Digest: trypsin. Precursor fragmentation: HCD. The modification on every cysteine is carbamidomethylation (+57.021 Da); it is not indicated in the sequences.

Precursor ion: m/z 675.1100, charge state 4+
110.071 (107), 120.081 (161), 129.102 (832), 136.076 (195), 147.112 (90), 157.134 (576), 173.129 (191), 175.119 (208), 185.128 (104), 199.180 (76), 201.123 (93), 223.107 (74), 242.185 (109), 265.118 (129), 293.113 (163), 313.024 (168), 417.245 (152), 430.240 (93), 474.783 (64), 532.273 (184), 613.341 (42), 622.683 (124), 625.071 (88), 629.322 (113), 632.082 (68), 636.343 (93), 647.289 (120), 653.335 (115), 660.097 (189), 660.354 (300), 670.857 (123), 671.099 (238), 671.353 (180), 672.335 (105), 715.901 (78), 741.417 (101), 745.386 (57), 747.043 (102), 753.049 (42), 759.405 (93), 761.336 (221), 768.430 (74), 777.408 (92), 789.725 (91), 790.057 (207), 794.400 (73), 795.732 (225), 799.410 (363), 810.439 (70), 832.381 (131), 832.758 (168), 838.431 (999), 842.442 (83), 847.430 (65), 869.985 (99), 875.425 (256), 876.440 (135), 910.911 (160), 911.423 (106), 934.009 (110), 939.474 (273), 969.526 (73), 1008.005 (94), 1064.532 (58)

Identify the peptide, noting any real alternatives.
AIKEQLHKYVRELEQANDDLER (prob. 0.90)

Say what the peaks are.
* 110.07 = immonium H
* 136.08 = immonium Y
* 157.13 = a2
* 175.12 = y1
* 185.13 = b2
* 242.19 = IK internal
* 417.25 = y3
* 474.78 = b8^2
* 532.27 = y4
* 622.68 = b15^3
* 647.29 = y5
* 670.86 = p-17^4
* 672.34 = y16^3
* 761.34 = y6
* 795.73 = y19^3
* 832.38 = y7
* 838.43 = y20^3
* 875.43 = y14^2
* 939.47 = y15^2
* 1008.01 = y16^2
* 1064.53 = y17^2

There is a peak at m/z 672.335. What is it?
The ion at m/z 672.335 is y16^3, corresponding to the last 16 residues (HKYVRELEQANDDLER), charge 3+.

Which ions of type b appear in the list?
b2, b8 and b15.